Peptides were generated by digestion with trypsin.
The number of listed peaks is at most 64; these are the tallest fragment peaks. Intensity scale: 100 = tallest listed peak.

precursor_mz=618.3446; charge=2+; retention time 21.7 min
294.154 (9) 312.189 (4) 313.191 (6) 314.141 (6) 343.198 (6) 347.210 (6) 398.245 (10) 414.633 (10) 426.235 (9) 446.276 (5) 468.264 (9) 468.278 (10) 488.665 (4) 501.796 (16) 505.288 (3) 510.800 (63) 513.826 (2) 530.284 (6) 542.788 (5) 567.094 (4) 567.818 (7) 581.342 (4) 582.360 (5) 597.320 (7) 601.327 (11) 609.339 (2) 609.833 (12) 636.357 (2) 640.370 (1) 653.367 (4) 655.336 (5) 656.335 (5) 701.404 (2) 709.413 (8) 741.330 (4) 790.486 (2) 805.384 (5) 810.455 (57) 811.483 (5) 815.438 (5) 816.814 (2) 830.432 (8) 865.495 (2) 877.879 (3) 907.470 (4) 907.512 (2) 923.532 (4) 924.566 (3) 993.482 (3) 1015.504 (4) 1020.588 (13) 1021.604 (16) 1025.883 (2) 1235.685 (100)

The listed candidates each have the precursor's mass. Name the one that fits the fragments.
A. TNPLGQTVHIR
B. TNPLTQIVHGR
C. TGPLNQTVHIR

B.

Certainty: firm, 99%
Assigned peaks: 468.264 y4, 581.342 y5, 709.413 y6, 810.455 y7, 923.532 y8, 1020.588 y9, 510.800 y9(2+), 567.818 y10(2+), 426.235 b4, 655.336 b6, 501.796 y9-18(2+), 609.339 precursor-18(2+), 609.833 precursor-17(2+), 1235.685 precursor, 294.154 internal VHG, 312.189 internal PLT, 343.198 internal LTQ